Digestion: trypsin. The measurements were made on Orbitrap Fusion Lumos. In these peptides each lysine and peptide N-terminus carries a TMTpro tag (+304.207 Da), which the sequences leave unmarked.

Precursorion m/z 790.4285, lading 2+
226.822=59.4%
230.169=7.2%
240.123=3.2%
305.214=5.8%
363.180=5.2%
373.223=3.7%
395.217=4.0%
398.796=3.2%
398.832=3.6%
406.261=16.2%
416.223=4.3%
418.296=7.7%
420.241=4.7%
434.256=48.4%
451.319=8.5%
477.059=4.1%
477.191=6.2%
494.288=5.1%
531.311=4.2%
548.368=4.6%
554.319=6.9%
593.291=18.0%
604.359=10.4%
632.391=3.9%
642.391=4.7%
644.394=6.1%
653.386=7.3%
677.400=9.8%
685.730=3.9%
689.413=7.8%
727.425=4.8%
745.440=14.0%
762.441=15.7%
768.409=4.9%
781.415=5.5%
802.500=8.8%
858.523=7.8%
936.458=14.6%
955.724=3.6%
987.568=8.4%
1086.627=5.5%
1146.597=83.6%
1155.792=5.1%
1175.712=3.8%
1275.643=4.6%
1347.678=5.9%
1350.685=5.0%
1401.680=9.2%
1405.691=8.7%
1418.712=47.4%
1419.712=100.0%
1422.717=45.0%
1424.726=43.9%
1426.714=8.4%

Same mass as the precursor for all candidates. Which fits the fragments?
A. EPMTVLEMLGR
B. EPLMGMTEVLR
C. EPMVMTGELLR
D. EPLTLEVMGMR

Best fit: D
Count the b and y ions that match: 3 for A, 5 for B, 3 for C and 11 for D.

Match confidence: 0.99
Fragment assignments:
y3	363.18
y5	593.29
y8	936.46
y10	1146.60
b1	434.26
b2	531.31
b3	644.39
b4	745.44
b5	858.52
b6	987.57
b7	1086.63
y4-NH3	477.19
b4-H2O	727.43
a1	406.26
precursor-H2O 2+	781.42
internal-PLTLE	554.32
internal-PLTLEV	653.39
intact tag	305.21